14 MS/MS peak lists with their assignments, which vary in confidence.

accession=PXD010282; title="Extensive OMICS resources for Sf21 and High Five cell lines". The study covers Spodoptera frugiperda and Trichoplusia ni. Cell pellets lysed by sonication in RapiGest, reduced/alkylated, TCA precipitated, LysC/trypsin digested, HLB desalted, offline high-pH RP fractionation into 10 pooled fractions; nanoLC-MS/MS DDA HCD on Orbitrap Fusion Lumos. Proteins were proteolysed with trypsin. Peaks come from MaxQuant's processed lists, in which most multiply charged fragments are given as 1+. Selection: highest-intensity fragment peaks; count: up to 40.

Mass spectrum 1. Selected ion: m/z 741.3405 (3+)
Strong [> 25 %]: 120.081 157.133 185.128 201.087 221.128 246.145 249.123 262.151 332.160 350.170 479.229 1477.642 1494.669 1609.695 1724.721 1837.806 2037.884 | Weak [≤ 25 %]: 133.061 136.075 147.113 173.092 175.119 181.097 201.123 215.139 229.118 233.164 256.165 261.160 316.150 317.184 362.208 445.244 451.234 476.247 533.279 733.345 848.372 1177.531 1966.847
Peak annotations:
y1 +R 175.119
y2 +S 262.151
y4 +RD 533.279
y10 1177.531
y12 +W[Dioxidation]V 1494.669
y13 +D 1609.695
y14 +D 1724.721
y15 +L 1837.806
y16 +E 1966.847
y17 +A 2037.884
b2 +AL 185.128
b3 +A 256.165
y12-NH3 1477.642
a2 157.133
int AE-CO 173.092
int AE 201.087
int VT 201.123
int LD 229.118
First choice: ALAELDDW[Dioxidation]VTGAWNDRDSR (likely)

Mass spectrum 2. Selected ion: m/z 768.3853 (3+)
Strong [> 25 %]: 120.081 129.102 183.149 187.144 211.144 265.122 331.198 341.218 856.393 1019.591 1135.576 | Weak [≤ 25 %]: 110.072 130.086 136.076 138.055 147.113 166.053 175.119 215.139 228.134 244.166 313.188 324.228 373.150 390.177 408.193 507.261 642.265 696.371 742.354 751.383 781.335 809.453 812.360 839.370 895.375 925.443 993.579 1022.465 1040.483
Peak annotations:
y1 +K 147.113
y3 +PS 331.198
y7 812.360
y8 +I 925.443
y10 +PI 1135.576
b2 +TL 215.139
b6 742.354
b7 +N 856.393
b9 +PS 1040.483
y1-H2O 129.102
y1-NH3 130.086
y3-H2O 313.188
b7-NH3 839.370
b9-H2O 1022.465
a2 187.144
int PI-CO 183.149
int PI 211.144
int PII 324.228
imm H 110.072
imm F 120.081
First choice: TLFDHQNPSKPIIVNTS[Phospho]PSK (likely); else TLFDHQNPSKPIIVNT[Phospho]SPSK (long shot)
Same sequence; the site is what is uncertain.

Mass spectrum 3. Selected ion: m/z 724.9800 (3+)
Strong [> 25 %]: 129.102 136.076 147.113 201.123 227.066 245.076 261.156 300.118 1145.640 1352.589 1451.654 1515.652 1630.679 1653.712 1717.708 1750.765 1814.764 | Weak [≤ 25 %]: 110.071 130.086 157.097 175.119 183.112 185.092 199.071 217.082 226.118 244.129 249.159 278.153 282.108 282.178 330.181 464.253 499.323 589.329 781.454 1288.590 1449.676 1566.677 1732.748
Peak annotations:
y1 +K 147.113
y2 +N 261.156
y12 1352.589
y13 +Y 1515.652
y14 +D 1630.679
y15 +S 1717.708
y16 +P 1814.764
b2 +ED 245.076
y1-H2O 129.102
y1-NH3 130.086
y2-NH3 244.129
y12-CH4SO 1288.590
y13-CH4SO 1451.654
y14-CH4SO 1566.677
y15-CH4SO 1653.712
y16-CH4SO 1750.765
b2-H2O 227.066
a2 217.082
int PS-CO 157.097
int PS 185.092
int PSD-H2O 282.108
int PSD 300.118
imm Y 136.076
First choice: EDLPSDYGGTRPSM[Oxidation]EEMNK selected as M+1 (very likely); else EDLPSDYGGTRPSMEEM[Oxidation]NK selected as M+1 (long shot)
Same sequence; the site is what is uncertain.
Mods: oxidation on M14
Chemical formula: C88H138N24O36S2
Intensity explained: 74%

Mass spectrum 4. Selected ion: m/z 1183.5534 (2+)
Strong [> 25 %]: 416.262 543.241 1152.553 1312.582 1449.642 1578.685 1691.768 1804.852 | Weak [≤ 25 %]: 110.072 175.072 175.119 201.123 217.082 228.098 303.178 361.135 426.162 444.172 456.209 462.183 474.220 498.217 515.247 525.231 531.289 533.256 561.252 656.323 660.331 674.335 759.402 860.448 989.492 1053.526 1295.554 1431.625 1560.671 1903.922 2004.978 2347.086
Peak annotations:
y1 +R 175.119
y2 +Q 303.178
y3 +I 416.262
y4 +D 531.289
y5 +E 660.331
y6 +V 759.402
y7 +T 860.448
y8 +E 989.492
y9 +Y 1152.553
y10 +C[Carbamidomethyl] 1312.582
y11 +H 1449.642
y12 +E 1578.685
y13 +L 1691.768
y14 +I 1804.852
y15 +V 1903.922
y16 +T 2004.978
b2 +SS 175.072
b4 +AD 361.135
b5 +T 462.183
b6 +V 561.252
b7 +I 674.335
b10 +LEH 1053.526
y10-NH3 1295.554
y11-H2O 1431.625
y12-H2O 1560.671
b3-H2O 228.098
b5-H2O 444.172
b6-H2O 543.241
b7-H2O 656.323
a6 533.256
int TV 201.123
int DT 217.082
imm H 110.072
First choice: SSADTVILEHC[Carbamidomethyl]YETVEDIQR selected as M+1 (near certain)
Mods: carbamidomethylation on C11
Chemical formula: C99H157N27O38S
Intensity explained: 92%

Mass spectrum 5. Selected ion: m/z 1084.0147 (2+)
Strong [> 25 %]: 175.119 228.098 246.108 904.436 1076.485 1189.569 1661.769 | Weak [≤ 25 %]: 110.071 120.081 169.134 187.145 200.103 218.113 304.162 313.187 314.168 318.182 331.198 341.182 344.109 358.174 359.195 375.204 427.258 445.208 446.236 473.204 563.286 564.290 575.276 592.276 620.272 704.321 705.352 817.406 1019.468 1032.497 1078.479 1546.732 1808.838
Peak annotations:
y1 +R 175.119
y2 +E 304.162
y4 +AA 446.236
y5 +E 575.276
y6 +E 704.321
y7 +I 817.406
y8 +S 904.436
y9 +D 1019.468
y10 +G 1076.485
y11 +I 1189.569
y14 +N[Ammonia-loss]FL 1546.732
y15 +D 1661.769
y16 +F 1808.838
b3 +SGT 246.108
b4 +I 359.195
y3-NH3 358.174
b3-H2O 228.098
b4-H2O 341.182
a3 218.113
a4 331.198
int IFDN[Ammonia-loss] 473.204
imm F 120.081
First choice: SGTIFDN[Ammonia-loss]FLIGDSIEEAAER (likely)

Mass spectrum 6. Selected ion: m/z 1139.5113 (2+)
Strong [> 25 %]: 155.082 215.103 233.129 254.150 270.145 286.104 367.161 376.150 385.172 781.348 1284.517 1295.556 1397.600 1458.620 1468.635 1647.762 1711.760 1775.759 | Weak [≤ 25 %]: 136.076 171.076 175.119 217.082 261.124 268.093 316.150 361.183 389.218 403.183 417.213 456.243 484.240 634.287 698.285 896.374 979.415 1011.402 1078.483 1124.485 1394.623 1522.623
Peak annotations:
y1 +R 175.119
y3 +GE 361.183
y7 781.348
b12 1397.600
imm Y 136.076
First choice: VVM[Oxidation]NSIYEDVAC[Carbamidomethyl]VFTGDGER selected as M+1 (toss-up); else NVFWTDESTFTRNGM[Oxidation]WNR selected as M+1 (long shot)
Another sequence also explains some of the peaks.

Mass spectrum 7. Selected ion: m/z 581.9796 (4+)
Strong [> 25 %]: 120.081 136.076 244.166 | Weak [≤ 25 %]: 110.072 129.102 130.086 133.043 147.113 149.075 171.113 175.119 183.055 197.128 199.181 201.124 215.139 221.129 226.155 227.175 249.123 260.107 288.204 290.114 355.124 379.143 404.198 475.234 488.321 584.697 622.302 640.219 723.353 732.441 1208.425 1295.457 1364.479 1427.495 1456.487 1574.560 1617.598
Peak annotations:
y1 +K 147.113
y2 +P 244.166
y3 +C[Carbamidomethyl] 404.198
y4 +A 475.234
y5 +F 622.302
y6 +T 723.353
y13 1617.598
b2 +MQ 260.107
b10 1208.425
b11 +S 1295.457
y1-H2O 129.102
y1-NH3 130.086
y2-H2O 226.155
int LG 171.113
int FT-CO 221.129
int FT 249.123
int FAC[Carbamidomethyl] 379.143
imm F 120.081
imm C(cam) 133.043
imm Y 136.076
First choice: MQYGDLGEFESC[Carbamidomethyl]FTFAC[Carbamidomethyl]PK plus a calcium ion in place of two protons (+37.947 Da), site not determined (very likely)

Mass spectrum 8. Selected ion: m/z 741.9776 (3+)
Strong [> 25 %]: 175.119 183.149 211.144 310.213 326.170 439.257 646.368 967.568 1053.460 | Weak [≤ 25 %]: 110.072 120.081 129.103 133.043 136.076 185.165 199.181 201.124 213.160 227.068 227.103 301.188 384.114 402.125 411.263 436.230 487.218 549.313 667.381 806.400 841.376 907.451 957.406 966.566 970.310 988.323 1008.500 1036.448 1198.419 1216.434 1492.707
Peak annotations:
y1 +R 175.119
y3 +FN 436.230
y4 +L 549.313
y5 +P 646.368
y6 +C[Carbamidomethyl] 806.400
y7 +T 907.451
y8 +T 1008.500
b8 988.323
b10 +VE 1216.434
b2-H2O 227.068
b8-H2O 970.310
b10-H2O 1198.419
imm F 120.081
imm C(cam) 133.043
imm Y 136.076
First choice: EDGQYEVEVETTC[Carbamidomethyl]PLFNR plus a calcium ion in place of two protons (+37.947 Da), site not determined (toss-up)

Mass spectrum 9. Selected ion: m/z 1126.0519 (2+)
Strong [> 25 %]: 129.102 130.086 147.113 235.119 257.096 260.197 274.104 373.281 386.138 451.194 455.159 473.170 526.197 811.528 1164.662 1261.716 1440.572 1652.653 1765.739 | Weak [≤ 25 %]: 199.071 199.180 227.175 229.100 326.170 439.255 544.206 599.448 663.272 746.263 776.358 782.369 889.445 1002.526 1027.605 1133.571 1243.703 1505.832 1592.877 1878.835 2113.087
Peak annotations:
y1 +K 147.113
y2 +L 260.197
y3 +L 373.281
y5 +LL 599.448
y7 +PD 811.528
y9 +TD 1027.605
y10 +H 1164.662
y11 +P 1261.716
y13 +PF 1505.832
y14 +S 1592.877
b2 +C[Pyro-carbamidomethyl]I 257.096
b3 +E 386.138
b4 +S 473.170
b5 +A 544.206
b7 +DS 746.263
b12 2+ 663.272
b13 +D 1440.572
b15 +PD 1652.653
b16 +L 1765.739
b17 +L 1878.835
y1-H2O 129.102
y1-NH3 130.086
y11-H2O 1243.703
b4-H2O 455.159
b5-H2O 526.197
a2 229.100
int LL-CO 199.180
int LL 227.175
int PH 235.119
int SAD 274.104
int PDL 326.170
int PDLL 439.255
int PHTD 451.194
First choice: C[Pyro-carbamidomethyl]IESADSPFPHTDPDLLLLK (likely)

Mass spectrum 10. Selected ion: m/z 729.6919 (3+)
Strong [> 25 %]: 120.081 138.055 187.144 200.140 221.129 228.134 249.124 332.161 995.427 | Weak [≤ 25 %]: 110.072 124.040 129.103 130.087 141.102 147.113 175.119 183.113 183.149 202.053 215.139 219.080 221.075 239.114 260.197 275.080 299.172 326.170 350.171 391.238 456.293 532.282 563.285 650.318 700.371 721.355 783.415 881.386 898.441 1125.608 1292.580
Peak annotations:
y1 +R 175.119
y4 +PIA 456.293
y11 1292.580
b2 +NL 228.134
b3 +A 299.172
a2 200.140
imm H 110.072
First choice: NLALMTHITTEC[Carbamidomethyl]SEEPIAR selected as M+1 (likely)

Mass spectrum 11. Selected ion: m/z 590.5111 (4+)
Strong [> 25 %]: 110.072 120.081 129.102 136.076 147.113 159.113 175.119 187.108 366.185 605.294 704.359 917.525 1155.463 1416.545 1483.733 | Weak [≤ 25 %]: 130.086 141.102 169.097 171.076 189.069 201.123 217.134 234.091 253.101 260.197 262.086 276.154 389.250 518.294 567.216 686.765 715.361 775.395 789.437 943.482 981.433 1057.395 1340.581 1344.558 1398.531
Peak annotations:
y1 +R 175.119
y3 +TL 389.250
y4 +E 518.294
y6 +DA 704.359
y7 +A 775.395
y9 +PA 943.482
b2 +C[Carbamidomethyl]T 262.086
b9 1057.395
b12 +PFD 1416.545
b12-H2O 1398.531
a2 234.091
int PA-CO 141.102
int PA 169.097
int TV 201.123
imm F 120.081
imm Y 136.076
First choice: C[Carbamidomethyl]TPTVYPAEPFDPAADAETLR with a calcium ion in place of two protons (+37.947 Da) (unlocalised) (toss-up)

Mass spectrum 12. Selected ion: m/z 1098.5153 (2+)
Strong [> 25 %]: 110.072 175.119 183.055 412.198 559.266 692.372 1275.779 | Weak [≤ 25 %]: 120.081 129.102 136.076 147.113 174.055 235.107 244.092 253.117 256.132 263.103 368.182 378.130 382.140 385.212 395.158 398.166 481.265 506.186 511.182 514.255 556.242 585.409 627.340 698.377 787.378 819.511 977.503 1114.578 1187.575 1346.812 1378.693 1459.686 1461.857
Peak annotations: none
First choice: unknown

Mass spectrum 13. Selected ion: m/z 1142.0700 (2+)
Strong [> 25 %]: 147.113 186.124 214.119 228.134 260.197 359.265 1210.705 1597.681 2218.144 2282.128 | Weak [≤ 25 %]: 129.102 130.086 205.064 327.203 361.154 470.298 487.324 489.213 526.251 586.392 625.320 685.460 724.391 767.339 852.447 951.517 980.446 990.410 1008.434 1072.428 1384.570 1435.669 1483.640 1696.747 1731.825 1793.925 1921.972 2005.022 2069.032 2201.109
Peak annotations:
y1 +K 147.113
y2 +L 260.197
y3 +V 359.265
y4 +Q 487.324
y5 +V 586.392
y6 +V 685.460
y11 1210.705
y16 1793.925
y18 +GA 1921.972
y19 +M[Oxidation] 2069.032
b2 +NV 214.119
b3 +M[Oxidation] 361.154
b5 +GA 489.213
b10 1072.428
b15 1597.681
b16 +V 1696.747
y1-H2O 129.102
y1-NH3 130.086
y4-NH3 470.298
y19-CH4SO 2005.022
b10-CH4SO 1008.434
b17-CH4SO 1731.825
a2 186.124
precursor 2282.128
int M[Oxidation]G 205.064
int VQ 228.134
int VVQ 327.203
int PAEVE 526.251
int PAEVEV 625.320
First choice: NVM[Oxidation]GASEETHPAEVEVVQVLK selected as M+1 (near certain)
Mods: oxidation on M3
Chemical formula: C97H160N26O35S
Intensity explained: 80%

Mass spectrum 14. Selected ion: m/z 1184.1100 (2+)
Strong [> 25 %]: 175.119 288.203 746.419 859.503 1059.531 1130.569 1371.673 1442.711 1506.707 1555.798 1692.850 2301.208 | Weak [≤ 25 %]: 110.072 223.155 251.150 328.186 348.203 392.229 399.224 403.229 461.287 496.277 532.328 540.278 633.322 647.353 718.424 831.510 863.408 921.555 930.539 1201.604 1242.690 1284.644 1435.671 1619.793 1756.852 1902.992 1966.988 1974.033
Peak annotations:
y1 +R 175.119
y2 +L 288.203
y3 +D 403.229
y5 +TE 633.322
y7 +TE 863.408
y9 +PV 1059.531
y10 +A 1130.569
y11 +A 1201.604
y13 +SM[Oxidation] 1435.671
y14 +A 1506.707
y15 +L 1619.793
y16 +H 1756.852
y18 +PI 1966.988
b3 +VLD 328.186
b4 +A 399.224
b5 +P 496.277
b7 +IH 746.419
b8 +L 859.503
b9 +A 930.539
y12-CH4SO 1284.644
y13-CH4SO 1371.673
y14-CH4SO 1442.711
y15-CH4SO 1555.798
y16-CH4SO 1692.850
y18-CH4SO 1902.992
y19-CH4SO 1974.033
b13-CH4SO 1242.690
a7 718.424
a8 831.510
int IH-CO 223.155
int IH 251.150
int PIH 348.203
int PIHL 461.287
imm H 110.072
First choice: VLDAPIHLASM[Oxidation]AAPVTETEDLR selected as M+2 (near certain)
Mods: oxidation on M11
Chemical formula: C102H169N27O35S
Intensity explained: 89%